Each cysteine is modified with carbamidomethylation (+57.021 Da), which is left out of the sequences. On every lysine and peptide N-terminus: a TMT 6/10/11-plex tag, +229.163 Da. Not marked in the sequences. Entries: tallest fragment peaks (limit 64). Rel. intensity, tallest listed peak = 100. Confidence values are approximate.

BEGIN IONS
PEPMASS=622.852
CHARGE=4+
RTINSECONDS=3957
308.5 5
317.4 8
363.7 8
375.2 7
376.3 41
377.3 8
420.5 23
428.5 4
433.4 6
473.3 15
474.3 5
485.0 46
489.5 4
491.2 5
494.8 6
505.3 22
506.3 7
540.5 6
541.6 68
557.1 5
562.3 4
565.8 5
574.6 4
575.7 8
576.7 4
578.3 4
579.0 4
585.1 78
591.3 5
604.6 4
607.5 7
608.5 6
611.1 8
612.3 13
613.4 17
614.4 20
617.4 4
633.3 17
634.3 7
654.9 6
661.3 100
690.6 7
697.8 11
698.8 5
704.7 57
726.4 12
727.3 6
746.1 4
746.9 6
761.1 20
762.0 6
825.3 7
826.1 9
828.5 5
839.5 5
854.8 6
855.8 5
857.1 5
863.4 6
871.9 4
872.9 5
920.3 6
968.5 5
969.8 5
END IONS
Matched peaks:
y1: 376.3
y2: 505.3
y3: 633.3
y3(2+): 317.4
y9(2+): 612.3
y10(2+): 661.3
y11(2+): 704.7
y12(2+): 761.1
b4: 613.4
b6: 839.5
b6(2+): 420.5
b7: 968.5
b7(2+): 485.0
b8(2+): 541.6
b9(2+): 585.1
b5 or b12(2+): 726.4
y1 M+1: 377.3
y2 M+1: 506.3
y3 M+1: 634.3
Call: TGPQLLELSPGEGFSIQEK [good]
PTMs: only the fixed ones | Matched intensity: 66% | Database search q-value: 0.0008 | From protein: Dystonin (DST, Q03001) | Measured neutral mass: 2487.379 Da | Order not fixed by the main ion series: T1-Q4, G11-I16

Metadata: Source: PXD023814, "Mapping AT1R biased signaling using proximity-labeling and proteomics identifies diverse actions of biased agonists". Species of origin: Homo sapiens. Sample details: material: cells (streptavidin-enriched proximity-labeled proteins); genotype: doxycycline-inducible AT1R-APEX overexpression; extract: biotin-streptavidin enrichment; method: TMT multiplexed labeling, Orbitrap. Proteins were proteolysed with trypsin. Fragmentation was done with CID. Low-resolution MS/MS; allow 0.5 m/z on fragment masses.